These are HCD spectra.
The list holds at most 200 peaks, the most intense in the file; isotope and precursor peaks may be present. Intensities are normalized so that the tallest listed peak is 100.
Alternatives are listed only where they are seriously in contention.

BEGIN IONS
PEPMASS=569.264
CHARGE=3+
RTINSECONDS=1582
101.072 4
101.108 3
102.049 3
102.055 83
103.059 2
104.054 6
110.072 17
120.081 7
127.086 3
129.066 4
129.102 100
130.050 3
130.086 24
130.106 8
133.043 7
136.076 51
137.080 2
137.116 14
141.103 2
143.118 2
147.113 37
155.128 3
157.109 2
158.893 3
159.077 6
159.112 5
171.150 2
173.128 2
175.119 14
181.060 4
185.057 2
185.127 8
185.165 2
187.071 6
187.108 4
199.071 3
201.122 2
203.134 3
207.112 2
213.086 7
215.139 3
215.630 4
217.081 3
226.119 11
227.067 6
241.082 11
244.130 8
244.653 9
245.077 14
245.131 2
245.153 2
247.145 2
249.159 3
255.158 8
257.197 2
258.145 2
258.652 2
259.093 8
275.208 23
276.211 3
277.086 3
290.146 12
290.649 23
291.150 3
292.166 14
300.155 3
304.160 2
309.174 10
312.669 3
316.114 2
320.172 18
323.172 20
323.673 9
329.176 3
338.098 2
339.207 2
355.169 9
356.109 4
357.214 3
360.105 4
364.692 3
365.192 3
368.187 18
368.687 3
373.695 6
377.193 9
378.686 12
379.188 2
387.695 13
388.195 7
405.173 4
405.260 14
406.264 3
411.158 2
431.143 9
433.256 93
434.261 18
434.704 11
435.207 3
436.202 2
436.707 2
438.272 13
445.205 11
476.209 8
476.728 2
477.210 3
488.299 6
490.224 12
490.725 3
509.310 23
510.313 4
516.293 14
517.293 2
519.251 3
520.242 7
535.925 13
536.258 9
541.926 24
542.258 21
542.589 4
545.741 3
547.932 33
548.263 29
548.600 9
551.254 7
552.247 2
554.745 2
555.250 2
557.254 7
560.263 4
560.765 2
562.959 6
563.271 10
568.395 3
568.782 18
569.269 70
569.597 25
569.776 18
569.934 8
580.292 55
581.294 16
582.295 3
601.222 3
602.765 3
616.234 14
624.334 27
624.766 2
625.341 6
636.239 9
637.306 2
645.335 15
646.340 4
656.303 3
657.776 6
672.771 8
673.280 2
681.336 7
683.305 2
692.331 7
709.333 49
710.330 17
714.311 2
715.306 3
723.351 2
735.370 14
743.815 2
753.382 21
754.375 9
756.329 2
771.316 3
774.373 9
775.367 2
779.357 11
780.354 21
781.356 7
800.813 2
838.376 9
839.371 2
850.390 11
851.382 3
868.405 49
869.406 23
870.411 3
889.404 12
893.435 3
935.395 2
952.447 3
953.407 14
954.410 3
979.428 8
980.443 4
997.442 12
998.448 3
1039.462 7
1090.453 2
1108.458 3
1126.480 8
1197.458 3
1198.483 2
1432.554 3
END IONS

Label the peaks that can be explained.
y1 147.113, y2 275.208, y3 438.272, y4 509.310, y4^2 255.158, y5 624.334, y5^2 312.669, y6 753.382, y6^2 377.193, y7 868.405, y7^2 434.704, y8 997.442, y9 1126.480, b2 320.172, b3 433.256, b4 580.292, b4^2 290.649, b5 709.333, b5^2 355.169, b6 838.376, b7 953.407, y1-18 129.102, y1-17 130.086, y2-18 257.197, y5-17^2 304.160, y6-18 735.370, y6-18^2 368.187, y7-18 850.390, y7-17 851.382, y8-18 979.428, y8-18^2 490.224, y9-18^2 554.745, b4-64 516.293, b5-64 645.335, b6-64 774.373, b7-64 889.404, b7-18 935.395, a3 405.260, a5 681.336, prec-64^3 547.932, DA-28 internal 159.077, DA internal 187.071, ED-28 internal 217.081, ED-18 internal 227.067, EE-18 internal 241.082, ED internal 245.077, EE internal 259.093, M[Oxidation]E internal 277.086, YK internal 292.166, EDA internal 316.114, DED internal 360.105, DEDA internal 431.143, immonium K 101.108, immonium E 102.055, immonium M 104.054, immonium Y 136.076, immonium E+i 103.059, y1-18+i 130.106, immonium Y+i 137.080, y2+i 276.211, b4^2+i 291.150, y6-18^2+i 368.687, a3+i 406.264, b3+i 434.261, y7^2+i 435.207, y8-18^2+i 490.725, y4+i 510.313, b4-64+i 517.293, prec-64^3+i 548.263, prec-64^3+2i 548.600, y9-18^2+i 555.250, b4+i 581.294, b4+2i 582.295, y5+i 625.341, b5-64+i 646.340, b5+i 710.330, y7+i 869.406, y7+2i 870.411, b7+i 954.410, y8+i 998.448

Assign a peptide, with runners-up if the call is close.
RYLM[Oxidation]EEDEDAYKK
Confidence: firm

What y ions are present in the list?
y1, y2, y3, y4, y5, y6, y7, y8 and y9.

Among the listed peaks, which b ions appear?
b2, b3, b4, b5, b6 and b7.